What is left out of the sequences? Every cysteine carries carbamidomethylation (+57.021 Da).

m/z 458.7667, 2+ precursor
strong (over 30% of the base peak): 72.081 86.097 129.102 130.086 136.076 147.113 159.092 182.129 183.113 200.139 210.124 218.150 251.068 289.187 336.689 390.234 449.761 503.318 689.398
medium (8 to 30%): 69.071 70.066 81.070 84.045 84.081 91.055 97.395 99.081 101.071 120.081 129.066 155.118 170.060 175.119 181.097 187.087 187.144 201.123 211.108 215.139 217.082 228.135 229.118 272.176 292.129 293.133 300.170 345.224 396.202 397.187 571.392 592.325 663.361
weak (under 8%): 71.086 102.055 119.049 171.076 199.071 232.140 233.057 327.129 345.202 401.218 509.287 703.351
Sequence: QVWLTAAK
How sure: firm, 99%
Modifications: none | Elemental formula: C43H69N11O11 | Calculated monoisotopic mass: 915.5178 Da | Backbone bonds with an ion: 6 of 7 | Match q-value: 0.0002 | Protein: AP complex subunit beta (PLOB_00027800, A0ABN8NTD1) | Protein's organism: Porites lobata | Measured neutral mass: 915.519 Da | Stretches of unproven order: Q1-V2
Fragment ions:
| m/z | ion |
|---|---|
| 72.081 | imm(V) |
| 84.045 | imm(Q-NH3) |
| 84.081 | imm(K-NH3) |
| 86.097 | imm(L/I) |
| 101.071 | a1 |
| 129.102 | y1-H2O |
| 130.086 | y1-NH3 |
| 147.113 | y1 |
| 159.092 | imm(W) |
| 187.144 | internal-LT-CO |
| 200.139 | a2 |
| 201.123 | y2-NH3 |
| 210.124 | b2-H2O |
| 211.108 | b2-NH3 |
| 215.139 | internal-LT |
| 218.150 | y2 |
| 228.135 | b2 |
| 272.176 | internal-WL-CO |
| 289.187 | y3 |
| 300.170 | internal-WL |
| 336.689 | y6-NH3²⁺ |
| 345.202 | y6²⁺ |
| 390.234 | y4 |
| 396.202 | b3-H2O |
| 397.187 | b3-NH3 |
| 401.218 | internal-WLT |
| 449.761 | parent-H2O²⁺ |
| 503.318 | y5 |
| 509.287 | b4-H2O |
| 689.398 | y6 |

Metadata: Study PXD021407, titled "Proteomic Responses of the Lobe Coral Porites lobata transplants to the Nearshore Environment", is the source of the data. Source organism: Porites lobata. Recorded for this sample: material: coral fragment; extract: host S9 post-mitochondrial protein fraction, tryptic digest. Proteins were cut into peptides with trypsin. The instrument in this experiment was Q Exactive; ions were fragmented by HCD.